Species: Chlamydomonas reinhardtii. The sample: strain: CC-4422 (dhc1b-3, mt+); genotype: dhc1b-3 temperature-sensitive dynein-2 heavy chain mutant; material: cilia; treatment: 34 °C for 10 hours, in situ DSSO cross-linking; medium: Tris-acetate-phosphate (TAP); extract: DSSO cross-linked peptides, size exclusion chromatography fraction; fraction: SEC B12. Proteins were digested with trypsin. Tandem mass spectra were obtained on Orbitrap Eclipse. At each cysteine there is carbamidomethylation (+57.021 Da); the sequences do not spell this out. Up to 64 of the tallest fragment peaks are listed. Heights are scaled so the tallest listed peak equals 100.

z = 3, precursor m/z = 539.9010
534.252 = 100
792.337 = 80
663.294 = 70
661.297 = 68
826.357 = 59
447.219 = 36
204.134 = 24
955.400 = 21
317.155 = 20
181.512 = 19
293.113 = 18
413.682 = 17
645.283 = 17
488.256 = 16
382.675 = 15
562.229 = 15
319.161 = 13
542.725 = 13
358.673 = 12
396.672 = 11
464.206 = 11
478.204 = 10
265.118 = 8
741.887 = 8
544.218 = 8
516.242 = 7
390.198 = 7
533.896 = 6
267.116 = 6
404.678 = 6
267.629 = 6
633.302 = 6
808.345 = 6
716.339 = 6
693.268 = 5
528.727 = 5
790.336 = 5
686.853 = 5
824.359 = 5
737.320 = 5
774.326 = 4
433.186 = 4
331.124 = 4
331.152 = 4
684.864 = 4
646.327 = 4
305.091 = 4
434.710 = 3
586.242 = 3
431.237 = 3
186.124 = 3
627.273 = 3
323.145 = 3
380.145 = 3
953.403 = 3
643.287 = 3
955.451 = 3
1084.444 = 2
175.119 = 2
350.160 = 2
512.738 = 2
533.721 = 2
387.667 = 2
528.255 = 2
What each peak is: 204.13 y2 | 319.16 y3 | 390.20 y4 | 447.22 y5 | 534.25 y6 | 267.63 y6²⁺ | 663.29 y7 | 826.36 y8 | 413.68 y8²⁺ | 737.32 y13²⁺ | 305.09 b3 | 433.19 b4 | 562.23 b5 | 661.30 b6 | 331.15 b6²⁺ | 792.34 b7 | 396.67 b7²⁺ | 955.40 b8 | 478.20 b8²⁺ | 1084.44 b9 | 542.73 b9²⁺ | 586.24 b10²⁺ | 186.12 y2-H2O | 516.24 y6-H2O | 645.28 y7-H2O | 323.15 y7-H2O²⁺ | 808.35 y8-H2O | 404.68 y8-H2O²⁺ | 544.22 b5-H2O | 643.29 b6-H2O | 774.33 b7-H2O | 387.67 b7-H2O²⁺ | 533.72 b9-H2O²⁺ | 633.30 a6 | 533.90 p-H2O³⁺ | 265.12 int. YE-CO | 293.11 int. YE | 331.12 int. SGAD | 380.15 int. YES | 488.26 int. KEVM
Call: SGCKEVMYESGADGK
Confidence: confident, 99%
Modifications: only the fixed ones
Theoretical neutral mass: 1616.6811 Da
Explained intensity: 82%
Organism: Chlamydomonas reinhardtii
Neutral mass: 1616.681 Da